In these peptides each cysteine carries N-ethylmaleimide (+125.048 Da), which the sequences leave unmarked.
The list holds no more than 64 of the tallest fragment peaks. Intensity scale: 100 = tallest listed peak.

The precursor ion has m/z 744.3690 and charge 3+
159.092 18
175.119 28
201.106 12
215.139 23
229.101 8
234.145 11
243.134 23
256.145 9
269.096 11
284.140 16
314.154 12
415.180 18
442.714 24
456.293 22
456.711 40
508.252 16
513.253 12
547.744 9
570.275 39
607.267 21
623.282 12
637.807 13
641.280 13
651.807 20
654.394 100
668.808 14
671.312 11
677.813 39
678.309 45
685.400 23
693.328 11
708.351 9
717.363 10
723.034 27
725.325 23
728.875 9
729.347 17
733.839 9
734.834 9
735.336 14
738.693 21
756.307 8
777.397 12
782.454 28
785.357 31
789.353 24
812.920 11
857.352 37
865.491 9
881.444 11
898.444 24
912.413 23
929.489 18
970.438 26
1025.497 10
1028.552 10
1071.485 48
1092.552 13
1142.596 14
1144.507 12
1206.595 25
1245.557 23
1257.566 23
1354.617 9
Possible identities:
1) CIQHAPHINYM(+15.99)QPTPLAR, 0.99
Elemental formula: C98H151N29O27S2 | Precursor mass error: +3.4 ppm | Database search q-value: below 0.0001 | Protein: Huntingtin homolog (htt, Q9U999) | Species: Drosophila melanogaster
Peak identities: 175.119: y1; 456.293: y4; 654.394: y6; 782.454: y7; 929.489: y8; 1092.552: y9; 1206.595: y10; 728.875: y12²⁺; 777.397: y13²⁺; 812.920: y14²⁺; 881.444: y15²⁺; 607.267: b4; 678.309: b5; 912.413: b7; 456.711: b7²⁺; 1025.497: b8; 513.253: b8²⁺; 570.275: b9²⁺; 651.807: b10²⁺; 725.325: b11²⁺; 789.353: b12²⁺; 865.491: y8-CH4SO; 1028.552: y9-CH4SO; 1142.596: y10-CH4SO; 314.154: a2; 723.034: precursor-CH4SO³⁺; 738.693: precursor-NH3³⁺
Another precursor seems to contribute: MPWTITDEDYSK, 2+, precursor 743.33. Ions: 229.101: b2; 234.145: y2; 415.180: b3; 641.280: y5; 756.307: y6; 857.352: y7; 970.438: y8; 1071.485: y9; 1257.566: y10; 1354.617: y11

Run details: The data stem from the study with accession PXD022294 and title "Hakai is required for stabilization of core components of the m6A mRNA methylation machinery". Organism of origin: Drosophila melanogaster. Digestion protease: trypsin. MS instrument: Q Exactive Plus | fragmentation: HCD.